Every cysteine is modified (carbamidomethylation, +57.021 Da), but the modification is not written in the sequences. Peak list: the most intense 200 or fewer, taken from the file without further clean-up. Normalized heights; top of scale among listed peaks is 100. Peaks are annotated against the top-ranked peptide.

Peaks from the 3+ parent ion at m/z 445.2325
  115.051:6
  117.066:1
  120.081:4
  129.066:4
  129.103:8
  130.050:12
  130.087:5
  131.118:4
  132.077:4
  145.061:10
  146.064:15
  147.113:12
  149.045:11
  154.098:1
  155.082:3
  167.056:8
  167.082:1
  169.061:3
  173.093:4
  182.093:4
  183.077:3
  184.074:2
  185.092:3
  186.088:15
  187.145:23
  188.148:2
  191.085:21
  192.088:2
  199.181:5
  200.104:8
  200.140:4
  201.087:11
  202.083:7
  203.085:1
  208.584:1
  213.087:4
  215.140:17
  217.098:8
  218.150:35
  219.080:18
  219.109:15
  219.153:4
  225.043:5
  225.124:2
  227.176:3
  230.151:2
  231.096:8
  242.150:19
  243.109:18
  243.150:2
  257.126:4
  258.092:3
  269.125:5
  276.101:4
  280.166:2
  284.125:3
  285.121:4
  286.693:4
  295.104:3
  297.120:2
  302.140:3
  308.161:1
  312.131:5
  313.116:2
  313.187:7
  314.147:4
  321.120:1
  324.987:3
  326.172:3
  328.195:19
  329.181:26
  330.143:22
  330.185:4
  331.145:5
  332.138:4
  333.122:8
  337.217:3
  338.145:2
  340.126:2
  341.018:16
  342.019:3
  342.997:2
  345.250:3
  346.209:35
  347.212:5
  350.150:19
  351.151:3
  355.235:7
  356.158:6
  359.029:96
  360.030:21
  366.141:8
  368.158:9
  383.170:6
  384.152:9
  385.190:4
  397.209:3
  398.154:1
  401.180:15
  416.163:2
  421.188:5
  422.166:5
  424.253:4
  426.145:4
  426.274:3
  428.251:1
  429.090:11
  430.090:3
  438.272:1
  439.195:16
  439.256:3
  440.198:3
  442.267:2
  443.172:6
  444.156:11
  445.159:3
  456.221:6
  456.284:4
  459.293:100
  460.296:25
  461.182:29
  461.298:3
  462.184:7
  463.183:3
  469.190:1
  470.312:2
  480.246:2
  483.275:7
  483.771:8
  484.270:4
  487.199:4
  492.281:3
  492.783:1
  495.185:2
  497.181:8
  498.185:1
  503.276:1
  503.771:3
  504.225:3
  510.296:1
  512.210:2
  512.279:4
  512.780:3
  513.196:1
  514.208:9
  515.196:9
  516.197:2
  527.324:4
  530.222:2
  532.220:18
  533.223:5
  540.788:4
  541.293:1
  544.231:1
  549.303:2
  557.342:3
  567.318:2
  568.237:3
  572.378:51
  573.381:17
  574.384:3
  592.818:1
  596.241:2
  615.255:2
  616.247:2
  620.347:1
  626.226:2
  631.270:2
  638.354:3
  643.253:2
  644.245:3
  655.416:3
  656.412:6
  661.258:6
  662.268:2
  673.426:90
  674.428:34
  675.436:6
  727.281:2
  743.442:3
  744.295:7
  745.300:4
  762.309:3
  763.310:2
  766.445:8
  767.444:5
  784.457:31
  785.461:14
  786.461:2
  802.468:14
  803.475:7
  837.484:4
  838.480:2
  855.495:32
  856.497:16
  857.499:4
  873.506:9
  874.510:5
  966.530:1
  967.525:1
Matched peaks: 147.113 is y1 +K | 218.150 is y2 +A | 346.209 is y3 +Q | 459.293 is y4 +L | 230.151 is y4++ | 572.378 is y5 +L | 286.693 is y5++ | 673.426 is y6 +T | 337.217 is y6++ | 802.468 is y7 +E | 873.506 is y8 +A | 219.080 is b2 +MS | 276.101 is b3 +G | 333.122 is b4 +G | 461.182 is b5 +Q | 532.220 is b6 +A | 661.258 is b7 +E | 762.309 is b8 +T | 129.103 is y1-H2O | 130.087 is y1-NH3 | 200.140 is y2-H2O | 329.181 is y3-NH3 | 442.267 is y4-NH3 | 655.416 is y6-H2O | 784.457 is y7-H2O | 855.495 is y8-H2O | 428.251 is y8-H2O++ | 492.281 is y9-H2O++ | 549.303 is y11-H2O++ | 592.818 is y12-H2O++ | 258.092 is b3-H2O | 443.172 is b5-H2O | 514.208 is b6-H2O | 515.196 is b6-NH3 | 643.253 is b7-H2O | 744.295 is b8-H2O | 191.085 is a2 | 504.225 is a6 | 115.051 is internal GG | 117.066 is internal SG-CO | 145.061 is internal SG | 173.093 is internal AE-CO | 183.077 is internal AE-H2O | 184.074 is internal SGG-H2O | 186.088 is internal GQ | 187.145 is internal TL-CO | 199.181 is internal LL-CO | 200.104 is internal QA | 201.087 is internal AE | 202.083 is internal SGG | 213.087 is internal ET-H2O | 215.140 is internal TL | 227.176 is internal LL | 231.096 is internal ET | 242.150 is internal LQ | 243.109 is internal GGQ | 257.126 is internal GQA | 313.187 is internal LQA | 314.147 is internal GGQA | 330.143 is internal SGGQ | 355.235 is internal LLQ | 426.274 is internal LLQA | 456.284 is internal TLLQ | 188.148 is internal TL-CO iso1 | 192.088 is a2 iso1 | 203.085 is internal SGG iso1 | 219.153 is y2 iso1 | 330.185 is y3-NH3 iso1 | 331.145 is internal SGGQ iso1 | 347.212 is y3 iso1 | 460.296 is y4 iso1 | 461.298 is y4 iso2 | 462.184 is b5 iso1 | 492.783 is y9-H2O++ iso1 | 516.197 is b6-NH3 iso1 | 533.223 is b6 iso1 | 573.381 is y5 iso1 | 574.384 is y5 iso2 | 674.428 is y6 iso1 | 675.436 is y6 iso2 | 745.300 is b8-H2O iso1 | 763.310 is b8 iso1 | 785.461 is y7-H2O iso1 | 786.461 is y7-H2O iso2 | 803.475 is y7 iso1 | 856.497 is y8-H2O iso1 | 857.499 is y8-H2O iso2 | 874.510 is y8 iso1
Candidate: MSGGQAETLLQAK
Certainty: 99%
Mods: none | Chemical formula: C55H96N16O20S | Monoisotopic mass: 1332.6708 Da | Precursor error: +3.7 ppm | Bond coverage: 11 of 12 | Organism: Homo sapiens | Measured neutral mass: 1332.676 Da | Order not shown by the fragments: M1-S2

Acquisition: Sample source (organism): Homo sapiens. Fragmentation | HCD.